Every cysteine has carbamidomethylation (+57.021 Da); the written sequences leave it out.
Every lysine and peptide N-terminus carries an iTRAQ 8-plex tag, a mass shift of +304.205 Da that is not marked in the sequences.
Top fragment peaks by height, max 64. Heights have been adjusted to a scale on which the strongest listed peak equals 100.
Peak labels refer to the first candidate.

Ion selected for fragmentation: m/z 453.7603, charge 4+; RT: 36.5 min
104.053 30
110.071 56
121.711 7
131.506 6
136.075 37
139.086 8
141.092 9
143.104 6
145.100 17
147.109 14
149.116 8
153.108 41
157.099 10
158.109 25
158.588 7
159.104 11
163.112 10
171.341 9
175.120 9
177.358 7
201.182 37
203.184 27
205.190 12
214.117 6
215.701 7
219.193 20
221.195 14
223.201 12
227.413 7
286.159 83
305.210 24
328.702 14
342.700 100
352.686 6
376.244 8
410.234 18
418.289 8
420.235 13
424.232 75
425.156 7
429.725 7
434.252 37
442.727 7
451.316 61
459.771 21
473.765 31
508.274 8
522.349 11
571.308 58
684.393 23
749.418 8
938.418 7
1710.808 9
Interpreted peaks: 104.05 is imm M, 110.07 is imm H, 136.08 is imm Y, 214.12 is VN internal, 286.16 is b2++, 305.21 is intact tag, 342.70 is b3++, 424.23 is b4++, 434.25 is b1, 451.32 is y1, 473.77 is b5++, 522.35 is y2, 571.31 is b2, 684.39 is b3
Hits:
  EHLYVMVNAK | 99%
PTMs: only the fixed ones
Molecular formula: C68[13C]14H134N20[15N]2O21S
Theoretical neutral mass: 1811.0225 Da
Mass error: -5.7 ppm
Share of listed intensity explained: 57%
Bond coverage: 7 of 9
Organism: Capra hircus

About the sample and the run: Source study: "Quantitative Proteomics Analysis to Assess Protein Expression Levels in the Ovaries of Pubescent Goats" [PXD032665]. Taxon: Capra hircus. The sample: strain: Anhui white goat; material: ovary; itraq mix: prepubertal and pubertal ovaries. Digestion of the proteins employed trypsin. Acquisition was done on Q Exactive HF.